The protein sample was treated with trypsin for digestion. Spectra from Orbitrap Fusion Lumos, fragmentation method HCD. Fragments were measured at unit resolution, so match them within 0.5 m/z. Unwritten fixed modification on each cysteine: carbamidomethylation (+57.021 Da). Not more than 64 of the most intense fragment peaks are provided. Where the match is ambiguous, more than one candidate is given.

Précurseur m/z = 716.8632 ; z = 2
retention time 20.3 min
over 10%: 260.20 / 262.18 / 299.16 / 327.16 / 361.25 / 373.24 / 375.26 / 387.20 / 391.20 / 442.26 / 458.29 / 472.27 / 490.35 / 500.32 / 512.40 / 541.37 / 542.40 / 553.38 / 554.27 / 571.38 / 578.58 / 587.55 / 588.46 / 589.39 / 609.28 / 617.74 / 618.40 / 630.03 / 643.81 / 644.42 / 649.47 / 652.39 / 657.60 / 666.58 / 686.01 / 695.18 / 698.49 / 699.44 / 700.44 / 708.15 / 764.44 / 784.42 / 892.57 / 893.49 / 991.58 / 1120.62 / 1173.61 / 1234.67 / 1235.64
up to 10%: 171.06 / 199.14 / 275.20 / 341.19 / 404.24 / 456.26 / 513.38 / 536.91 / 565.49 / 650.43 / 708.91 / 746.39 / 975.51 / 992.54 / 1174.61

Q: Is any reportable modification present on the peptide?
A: None.

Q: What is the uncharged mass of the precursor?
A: With 1.00728 as the proton mass, (m/z − 1.00728) × 2 = 1431.712 Da.

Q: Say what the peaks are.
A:
- b2, 199.14
- y2, 260.20
- y3, 375.26
- b4, 442.26
- y4, 512.40
- b5, 541.37
- b10++, 587.55
- y5, 649.47
- y5 M+1, 650.43
- b6-NH3, 652.39
- y11++, 666.58
- precursor-H2O++, 708.15
- y6-H2O, 746.39
- y6, 764.44
- b7, 784.42
- y7, 892.57
- y7 M+1, 893.49
- y8, 991.58
- y8 M+1, 992.54
- y9, 1120.62
- b10, 1173.61
- b10 M+1, 1174.61
- y10, 1234.67
- y10 M+1, 1235.64

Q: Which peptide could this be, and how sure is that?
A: TPNEVKDHHDIK
Confidence: 0.99

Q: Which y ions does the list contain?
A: y2, y3, y4, y5, y6, y7, y8, y9, y10 and y11.

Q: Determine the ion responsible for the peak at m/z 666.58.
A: For m/z 666.58, the assignment is y11++: the last 11 residues (PNEVKDHHDIK), charge 2+.

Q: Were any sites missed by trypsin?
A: 1 altogether: after K6.

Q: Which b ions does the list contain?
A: b2, b4, b5, b7 and b10.